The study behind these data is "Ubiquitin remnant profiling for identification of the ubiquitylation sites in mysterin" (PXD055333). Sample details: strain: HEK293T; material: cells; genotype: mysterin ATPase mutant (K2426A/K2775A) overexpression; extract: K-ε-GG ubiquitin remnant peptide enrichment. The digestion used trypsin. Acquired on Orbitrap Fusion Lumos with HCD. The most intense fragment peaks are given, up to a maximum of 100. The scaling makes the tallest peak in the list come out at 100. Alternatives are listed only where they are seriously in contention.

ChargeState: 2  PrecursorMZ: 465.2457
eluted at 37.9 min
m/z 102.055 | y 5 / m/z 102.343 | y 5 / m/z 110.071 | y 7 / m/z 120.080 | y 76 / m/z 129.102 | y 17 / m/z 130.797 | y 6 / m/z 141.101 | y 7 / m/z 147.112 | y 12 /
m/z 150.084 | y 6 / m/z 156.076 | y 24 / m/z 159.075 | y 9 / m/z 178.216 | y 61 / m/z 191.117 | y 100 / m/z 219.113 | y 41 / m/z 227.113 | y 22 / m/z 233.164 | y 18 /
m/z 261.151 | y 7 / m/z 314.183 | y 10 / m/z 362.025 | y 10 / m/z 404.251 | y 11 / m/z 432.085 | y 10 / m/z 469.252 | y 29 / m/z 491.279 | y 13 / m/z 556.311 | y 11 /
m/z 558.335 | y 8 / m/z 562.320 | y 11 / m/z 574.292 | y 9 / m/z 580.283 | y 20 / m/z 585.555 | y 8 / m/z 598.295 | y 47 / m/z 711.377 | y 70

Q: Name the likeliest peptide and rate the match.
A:
1. AFLEK[+114.0429]AH 0.99

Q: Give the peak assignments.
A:
191.117 a2
120.080 immonium F
711.377 y5
598.295 y4
219.113 b2
469.252 y3
156.076 y1
227.113 y2
580.283 y4-H2O
556.311 int(LEK[+114.0429]A)
314.183 b3-H2O
110.071 immonium H
102.055 immonium E

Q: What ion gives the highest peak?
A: The peak at m/z 191.117 is the ion a2, which here means the first 2 residues (AF), charge 1+, minus CO.

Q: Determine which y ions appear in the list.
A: y1, y2, y3, y4 and y5.

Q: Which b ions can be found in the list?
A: b2.